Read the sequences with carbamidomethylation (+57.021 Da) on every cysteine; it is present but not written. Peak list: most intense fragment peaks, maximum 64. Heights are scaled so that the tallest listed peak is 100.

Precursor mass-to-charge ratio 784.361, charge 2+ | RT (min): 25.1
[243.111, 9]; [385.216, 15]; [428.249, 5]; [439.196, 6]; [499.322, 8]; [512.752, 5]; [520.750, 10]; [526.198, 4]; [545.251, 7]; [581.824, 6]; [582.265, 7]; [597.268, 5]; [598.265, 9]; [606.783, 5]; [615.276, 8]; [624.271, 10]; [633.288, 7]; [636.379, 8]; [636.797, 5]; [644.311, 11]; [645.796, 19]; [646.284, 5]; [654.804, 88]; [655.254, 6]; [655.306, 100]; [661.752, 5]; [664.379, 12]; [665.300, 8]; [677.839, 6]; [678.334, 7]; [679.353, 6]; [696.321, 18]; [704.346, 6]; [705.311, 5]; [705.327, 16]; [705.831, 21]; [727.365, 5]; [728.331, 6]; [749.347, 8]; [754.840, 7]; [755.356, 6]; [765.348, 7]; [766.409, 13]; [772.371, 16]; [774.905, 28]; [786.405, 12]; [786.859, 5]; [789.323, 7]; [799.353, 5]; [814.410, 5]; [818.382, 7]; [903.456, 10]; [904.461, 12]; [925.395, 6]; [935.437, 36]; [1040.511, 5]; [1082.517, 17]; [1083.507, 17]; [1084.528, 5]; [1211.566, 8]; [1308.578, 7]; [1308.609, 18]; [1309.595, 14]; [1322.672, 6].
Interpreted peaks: 385.216: y3; 439.196: internal FYQ; 545.251: y4; 597.268: y9-H2O 2+; 615.276: b6-H2O; 633.288: b6; 644.311: y5; 645.796: y10-H2O 2+; 646.284: y10-NH3 2+; 654.804: y10 2+; 655.306: y10 2+ M+1; 696.321: y11-H2O 2+; 705.327: y11 2+; 705.831: y11 2+ M+1; 755.356: y6-NH3; 772.371: y6; 935.437: y7; 1082.517: y8; 1211.566: y9; 1308.609: y10
Candidate sequences:
* ASTPEFYQVCHTK | very strong, 99%
Modified residues: only the fixed ones; Share of listed intensity explained: 55%; Backbone bonds with an ion: 9 of 12; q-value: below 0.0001; Source protein: Actin-related protein 3 (ACTR3, P61158); Observed mass: 1566.707 Da; Cleavage: one end was not made by the enzyme

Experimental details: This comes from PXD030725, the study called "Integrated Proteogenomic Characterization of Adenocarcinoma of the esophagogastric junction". organism=Homo sapiens. Conditions of this sample: material: esophagogastric junction tissue. Digestion of the proteins employed trypsin. The peptides were measured on autoflex.